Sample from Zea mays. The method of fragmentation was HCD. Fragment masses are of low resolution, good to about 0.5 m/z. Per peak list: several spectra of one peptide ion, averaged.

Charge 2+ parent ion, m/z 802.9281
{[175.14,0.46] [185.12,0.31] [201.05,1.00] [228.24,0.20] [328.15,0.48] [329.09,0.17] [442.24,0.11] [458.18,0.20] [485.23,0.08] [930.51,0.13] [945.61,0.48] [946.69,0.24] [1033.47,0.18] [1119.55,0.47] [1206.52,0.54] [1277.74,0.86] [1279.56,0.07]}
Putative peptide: DLVASSSAAESVSLLR (prob. 90%)
Modifications: none
Formula: C67H117N19O26
Monoisotopic mass: 1603.8417 Da
Share of listed intensity explained: 79%
Bond coverage: 5 of 15
Order not shown by the fragments: D1-V3, A8-L15
Annotation: a2 201.05 | y13 1277.74 | y12 1206.52 | y9 945.61 | b3 328.15 | y11 1119.55 | y1 175.14 | y9 isotope 946.69 | a5 458.18